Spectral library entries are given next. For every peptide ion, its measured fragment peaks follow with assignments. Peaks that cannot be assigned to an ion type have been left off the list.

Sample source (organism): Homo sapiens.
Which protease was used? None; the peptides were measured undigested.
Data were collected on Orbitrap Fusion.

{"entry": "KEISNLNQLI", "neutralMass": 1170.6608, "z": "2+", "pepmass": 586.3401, "mz": [572.306, 685.390, 132.102, 927.495, 555.282, 371.228, 102.055, 458.263, 245.187, 101.070], "abundance": [100, 70, 59, 49, 32, 30, 28, 26, 25, 22], "annotation": ["b5", "b6", "y1", "b8", "b5-NH3", "b3", "Imm-E", "b4", "y2", "Imm-Q"]}
Probability: 0.99

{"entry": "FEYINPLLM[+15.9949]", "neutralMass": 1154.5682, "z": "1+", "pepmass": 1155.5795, "mz": [489.274, 279.138, 277.119, 440.183, 324.229, 166.054, 325.189, 392.222, 249.124], "abundance": [100, 54, 53, 47, 30, 15, 11, 11, 10], "annotation": ["y4", "y2", "b2", "b3", "int(PLL)", "y1", "int(INP)", "y3", "a2"]}
Probability: 0.99

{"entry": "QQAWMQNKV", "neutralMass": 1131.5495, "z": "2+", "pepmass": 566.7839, "mz": [159.092, 240.098, 619.326, 755.330, 496.231, 471.258, 239.115, 805.408, 627.273, 497.216, 311.136, 876.441, 602.295, 360.226, 470.272, 310.152, 557.781, 246.182, 869.378, 788.380, 488.286, 257.126, 343.198, 374.151, 104.053, 859.418, 508.243, 328.164], "abundance": [100, 95, 76, 52, 50, 47, 46, 45, 45, 43, 39, 34, 32, 31, 29, 28, 27, 27, 20, 18, 18, 15, 11, 9, 8, 8, 7, 7], "annotation": ["Imm-W", "b2-NH3", "y5", "b6-H2O", "b4-H2O", "y4-NH3", "b2-H2O", "y6", "b5-H2O", "b4-NH3", "b3-NH3", "y7", "y5-NH3", "y3", "y4-H2O", "b3-H2O", "precursor-H2O(2+)", "y2", "b7-H2O", "y6-NH3", "y4", "b2", "y3-NH3", "int(MQN)", "Imm-M", "y7-NH3", "b8(2+)", "b3"]}
Probability: 0.99

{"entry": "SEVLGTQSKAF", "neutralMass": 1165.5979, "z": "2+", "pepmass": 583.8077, "mz": [217.082, 316.151, 189.088, 851.466, 738.379, 166.086, 216.135, 120.081, 374.167, 720.370, 185.166, 950.534, 833.452, 365.219, 452.250, 681.359, 102.055, 230.114, 563.285, 101.071, 212.104, 213.161, 216.098, 159.076], "abundance": [100, 38, 32, 27, 24, 13, 12, 11, 10, 8, 7, 7, 7, 6, 6, 5, 4, 4, 3, 3, 2, 2, 2, 2], "annotation": ["b2", "b3", "a2", "y8", "y7", "y1", "int(SK)", "Imm-F", "int(GTQS)", "y7-H2O", "int(VL-CO)", "y9", "y8-H2O", "y3", "y4", "y6", "Imm-E", "int(TQ)", "y5-NH3", "Imm-Q", "int(TQ-H2O)", "int(VL)", "int(QS)", "int(GT)"]}
Probability: 0.99

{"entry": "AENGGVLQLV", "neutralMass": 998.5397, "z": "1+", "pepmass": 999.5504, "mz": [500.247, 229.094, 511.215, 328.162, 528.242, 624.299, 341.218, 412.147, 429.174, 641.329, 201.087, 355.235, 315.131, 752.358, 623.318, 214.119, 510.230, 769.382, 411.163, 613.331, 751.380, 372.150], "abundance": [100, 93, 86, 85, 68, 60, 59, 53, 38, 35, 35, 32, 30, 30, 29, 25, 25, 22, 20, 18, 14, 10], "annotation": ["a6", "int(NGG)", "b6-NH3", "int(NGGV)", "b6", "b7-NH3", "y3-H2O", "b5-NH3", "b5", "b7", "b2", "int(LQL)", "b3", "b8-NH3", "b7-H2O", "int(GGV)", "b6-H2O", "b8", "b5-H2O", "a7", "b8-H2O", "b4"]}
Probability: 0.99

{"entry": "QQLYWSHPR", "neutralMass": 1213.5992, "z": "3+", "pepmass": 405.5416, "mz": [496.263, 272.172, 136.076, 682.344, 159.092, 110.071, 175.119, 257.125, 239.114, 409.231, 352.198, 665.316, 255.146, 240.099, 225.099, 845.406, 101.071, 515.263, 478.253, 411.177, 353.180, 254.162, 112.087, 205.119, 207.088], "abundance": [100, 73, 72, 66, 64, 34, 32, 30, 29, 22, 20, 20, 19, 15, 13, 12, 9, 9, 8, 4, 3, 3, 2, 2, 2], "annotation": ["y4", "y2", "Imm-Y", "y5", "Imm-W", "Imm-H", "y1", "b2", "b2-H2O", "y3", "b3-H2O", "y5-NH3", "y2-NH3", "b2-NH3", "int(SH)", "y6", "a1", "b4-H2O", "y4-H2O", "int(WSH)", "b3-NH3", "y2-H2O", "Imm-R-NH3", "y3(2+)", "int(SH-H2O)"]}
Probability: 0.99